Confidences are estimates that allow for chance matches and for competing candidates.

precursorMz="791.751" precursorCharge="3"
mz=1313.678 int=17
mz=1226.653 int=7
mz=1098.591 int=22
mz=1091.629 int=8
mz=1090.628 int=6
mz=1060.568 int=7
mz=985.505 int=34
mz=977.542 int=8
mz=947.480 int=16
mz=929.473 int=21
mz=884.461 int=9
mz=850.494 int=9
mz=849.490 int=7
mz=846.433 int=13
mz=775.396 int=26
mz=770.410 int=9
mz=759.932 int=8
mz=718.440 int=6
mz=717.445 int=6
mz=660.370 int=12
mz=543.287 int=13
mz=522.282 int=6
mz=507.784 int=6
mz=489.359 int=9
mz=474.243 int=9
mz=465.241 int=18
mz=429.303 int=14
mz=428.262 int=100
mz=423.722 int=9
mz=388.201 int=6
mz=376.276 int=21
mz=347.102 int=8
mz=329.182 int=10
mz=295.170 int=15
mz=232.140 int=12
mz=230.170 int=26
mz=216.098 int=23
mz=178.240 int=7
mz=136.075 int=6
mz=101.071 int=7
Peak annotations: 232.140 (y2 +GR) | 428.262 (y4 +PV) | 543.287 (y5 +D) | 770.410 (y7 +NI) | 884.461 (y8 +N) | 985.505 (y9 +T) | 1098.591 (y10 +I) | 1226.653 (y11 +Q) | 1313.678 (y12 +S) | 429.303 (b2 +K(+229.16)A) | 295.170 (b3^2+ +C(+57.02)) | 660.370 (b4 +A) | 775.396 (b5 +D) | 388.201 (b5^2+) | 846.433 (b6 +A) | 423.722 (b6^2+) | 947.480 (b7 +T) | 474.243 (b7^2+) | 1060.568 (b8 +L) | 929.473 (b7-H2O) | 465.241 (b7-H2O^2+) | 216.098 (internal SQ) | 329.182 (internal LSQ) | 347.102 (internal C(+57.02)AD) | 101.071 (Q immonium) | 230.170 (tag ion)
Candidate: K(+229.16)AC(+57.02)ADATLSQITNNIDPVGR (0.98)
Mods: a TMT 6/10/11-plex tag on K1 and carbamidomethylation on C3; Molecular formula: C96[13C]4H170N29[15N]O34S; Share of listed intensity explained: 80%; Backbone bonds with an ion: 15 of 19; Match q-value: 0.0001; Protein's organism: Felis catus; Measured neutral mass: 2372.231 Da

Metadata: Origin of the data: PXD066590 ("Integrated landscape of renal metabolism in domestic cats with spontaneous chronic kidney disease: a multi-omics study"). Origin (species): Felis catus. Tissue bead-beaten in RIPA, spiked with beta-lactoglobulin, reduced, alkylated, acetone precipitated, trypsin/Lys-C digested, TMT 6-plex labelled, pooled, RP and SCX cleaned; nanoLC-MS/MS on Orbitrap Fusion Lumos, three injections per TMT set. The enzyme used for digestion was trypsin. These spectra were measured on Orbitrap Fusion Lumos.